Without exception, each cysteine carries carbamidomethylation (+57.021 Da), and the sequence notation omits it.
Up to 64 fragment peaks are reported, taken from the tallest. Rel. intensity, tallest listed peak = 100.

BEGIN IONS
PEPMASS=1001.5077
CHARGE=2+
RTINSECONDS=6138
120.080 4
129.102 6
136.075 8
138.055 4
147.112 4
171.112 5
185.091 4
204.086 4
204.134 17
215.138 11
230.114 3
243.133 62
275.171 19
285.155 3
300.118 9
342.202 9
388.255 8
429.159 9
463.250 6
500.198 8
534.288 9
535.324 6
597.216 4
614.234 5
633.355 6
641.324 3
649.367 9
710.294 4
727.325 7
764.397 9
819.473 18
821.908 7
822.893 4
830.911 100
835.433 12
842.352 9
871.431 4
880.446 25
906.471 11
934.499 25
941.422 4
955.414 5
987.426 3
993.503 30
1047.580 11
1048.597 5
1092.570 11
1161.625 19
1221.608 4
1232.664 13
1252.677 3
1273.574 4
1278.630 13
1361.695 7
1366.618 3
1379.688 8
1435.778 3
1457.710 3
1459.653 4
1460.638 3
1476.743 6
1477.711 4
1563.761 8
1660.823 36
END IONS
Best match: LEVPSDEANLDGLNFLAGK (confidence 99%)
Chemical formula: C88H140N22O31
Backbone bonds with an ion: 16 of 18
Order taken from the database: L1-E2, G12-L13
Fragment annotation:
147.112 y1
204.134 y2
275.171 y3
388.255 y4
535.324 y5
649.367 y6
819.473 y8
934.499 y9
1047.580 y10
1161.625 y11
1232.664 y12
1361.695 y13
1476.743 y14
1563.761 y15
1660.823 y16
830.911 y16^2+
880.446 y17^2+
243.133 b2
342.202 b3
129.102 y1-18
821.908 y16-18^2+
215.138 a2
185.091 int. PS
285.155 int. GLN
300.118 int. PSD
429.159 int. PSDE
500.198 int. PSDEA
120.080 F immonium
Probable second peptide in the scan: IGVGAENCADKESGAYTGEVSAAMVASTGAK, 3+, precursor 1001.13. Ions: b2 171.112, y5 463.250, y6 534.288, y7 633.355, b7 641.324, y8 764.397, y9 835.433, y10 906.471, y11 993.503, y12 1092.570, y13 1221.608, y14 1278.630, y15 1379.688, b15 1459.653

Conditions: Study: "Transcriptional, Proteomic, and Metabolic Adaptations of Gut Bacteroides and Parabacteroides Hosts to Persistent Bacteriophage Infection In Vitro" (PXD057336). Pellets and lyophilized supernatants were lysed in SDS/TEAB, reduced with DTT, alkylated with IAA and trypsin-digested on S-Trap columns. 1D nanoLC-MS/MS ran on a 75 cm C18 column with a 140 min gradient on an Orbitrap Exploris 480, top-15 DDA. The proteins were cleaved with trypsin. Note that the data were acquired on Orbitrap Exploris 480 with HCD fragmentation.